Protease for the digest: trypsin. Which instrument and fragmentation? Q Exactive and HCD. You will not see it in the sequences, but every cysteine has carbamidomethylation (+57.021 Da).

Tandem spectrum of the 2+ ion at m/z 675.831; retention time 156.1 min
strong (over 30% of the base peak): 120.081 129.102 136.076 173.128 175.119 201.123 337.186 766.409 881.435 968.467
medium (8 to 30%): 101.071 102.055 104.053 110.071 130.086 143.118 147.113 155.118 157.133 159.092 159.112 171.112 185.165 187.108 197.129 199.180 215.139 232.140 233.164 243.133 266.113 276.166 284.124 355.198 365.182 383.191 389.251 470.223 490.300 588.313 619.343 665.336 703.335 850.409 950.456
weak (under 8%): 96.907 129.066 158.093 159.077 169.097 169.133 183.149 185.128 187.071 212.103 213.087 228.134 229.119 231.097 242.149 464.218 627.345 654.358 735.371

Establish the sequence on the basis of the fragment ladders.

Precursor: m/z 675.831; charge: 2+; neutral mass: 1349.647 Da.

Take water plus a proton (19.018) as the start and read the y series from the C-terminus:
y1 175.119: +156.101 = R
y2 276.166: +101.047 = T
y3 389.251: +113.085 = L/I
y4 490.300: +101.049 = T
y5 619.343: +129.043 = E
y6 766.409: +147.066 = F
y7 881.435: +115.026 = D
y8 968.467: +87.032 = S
Subtract the last y ion from the whole peptide (MH+): 382.19 = an unread stretch

b ions in order from the N-terminus, measured from a proton (1.007):
b 284.124: +283.117 = perhaps P + W (order unknown)
b 383.191: +99.067 = V
b 470.223: +87.032 = S

Sequence with mass gaps: [gap 283.117]VSDFETLTR. I and L are not distinguished.

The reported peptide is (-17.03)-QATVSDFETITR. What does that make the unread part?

The gap of 283.117 is (-17.03)-QAT, calculated 283.117.
Total: 1349.646 Da calculated, 1349.647 Da from the precursor.

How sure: 0.99
Ion assignments: immonium Q at 101.07, immonium E at 102.06, immonium F at 120.08, y1-NH3 at 158.09, int. VS-CO at 159.11, int. VS-H2O at 169.10, int. TV-CO at 173.13, y1 at 175.12, int. VS at 187.11, int. TI-H2O at 197.13, int. TV at 201.12, int. ET-H2O at 213.09, int. TI at 215.14, int. ET at 231.10, b3-H2O at 266.11, y2 at 276.17, b3 at 284.12, a4 at 355.20, b4-H2O at 365.18, b4 at 383.19, y3 at 389.25, b5 at 470.22, y4 at 490.30, y5 at 619.34, y6 at 766.41, y7 at 881.44, y8-H2O at 950.46, y8 at 968.47